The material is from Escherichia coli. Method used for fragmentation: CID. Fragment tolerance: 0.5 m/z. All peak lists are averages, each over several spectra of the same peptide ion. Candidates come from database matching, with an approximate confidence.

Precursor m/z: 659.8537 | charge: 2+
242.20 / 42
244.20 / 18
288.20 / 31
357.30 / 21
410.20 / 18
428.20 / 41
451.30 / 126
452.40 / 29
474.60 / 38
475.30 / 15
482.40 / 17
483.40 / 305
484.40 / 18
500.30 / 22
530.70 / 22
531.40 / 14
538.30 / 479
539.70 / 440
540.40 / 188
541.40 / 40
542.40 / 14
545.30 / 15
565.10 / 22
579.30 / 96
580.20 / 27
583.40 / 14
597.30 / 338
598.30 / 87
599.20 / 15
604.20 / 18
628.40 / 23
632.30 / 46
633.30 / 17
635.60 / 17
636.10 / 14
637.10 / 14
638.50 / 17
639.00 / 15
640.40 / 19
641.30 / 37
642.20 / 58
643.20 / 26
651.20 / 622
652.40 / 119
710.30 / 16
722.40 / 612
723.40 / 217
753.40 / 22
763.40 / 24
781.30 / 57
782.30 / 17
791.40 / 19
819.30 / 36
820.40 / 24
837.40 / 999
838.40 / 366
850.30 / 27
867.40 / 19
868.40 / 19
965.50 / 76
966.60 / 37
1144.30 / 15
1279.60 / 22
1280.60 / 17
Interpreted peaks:
288.20 y2
451.30 y3
538.30 y4
722.40 y6
837.40 y7
965.50 y8
483.40 y8 2+
539.70 y9 2+
597.30 b5
781.30 b7
868.40 b8
579.30 b5-H2O
763.40 b7-H2O
850.30 b8-H2O
753.40 a7
452.40 y3 isotope
598.30 b5 isotope
723.40 y6 isotope
782.30 b7 isotope
838.40 y7 isotope
966.60 y8 isotope
Top candidate: Q[Gln->pyro-Glu]EIKDALSYLR, confident, 99%
PTMs: cyclisation to pyroglutamate on Q1; Monoisotopic mass: 1317.6929 Da; Matched intensity: 70%; Cleavages seen: 7 of 10; Taxon: Escherichia coli; Order not shown by the fragments: Q1-E2, A6-L7, L10-R11